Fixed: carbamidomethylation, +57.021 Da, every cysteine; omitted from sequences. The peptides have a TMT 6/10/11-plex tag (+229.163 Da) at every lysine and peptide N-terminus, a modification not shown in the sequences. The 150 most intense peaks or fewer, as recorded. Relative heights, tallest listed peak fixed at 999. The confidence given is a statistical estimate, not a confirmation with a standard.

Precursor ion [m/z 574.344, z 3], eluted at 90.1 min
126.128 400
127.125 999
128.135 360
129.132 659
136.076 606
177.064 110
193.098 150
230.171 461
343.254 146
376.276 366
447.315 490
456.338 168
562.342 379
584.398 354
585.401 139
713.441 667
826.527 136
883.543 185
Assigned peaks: 376.276: y1; 447.315: y2; 562.342: y3; 343.254: b1; 456.338: b2; 584.398: b4; 713.441: b5; 826.527: b6; 883.543: b7; 136.076: imm. Y; 230.171: cleaved tag; 126.128: tag reporter; 127.125: tag reporter; 128.135: tag reporter; 129.132: tag reporter; 585.401: b4 isotope
Leading candidate: LLGAELGYLDAK (high, 99%)
Theoretical neutral mass: 1720.0177 Da
Explained intensity: 96%
Protein: Apolipoprotein B-100 (apobb.2, A0A8M1RMK1)
Location: 734-745

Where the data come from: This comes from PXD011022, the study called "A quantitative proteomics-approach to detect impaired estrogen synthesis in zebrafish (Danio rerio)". Taxonomy: Danio rerio. Experimental condition: material: testis; time: 21 days exposure. Proteins were cut into peptides with trypsin. Acquired on Q Exactive.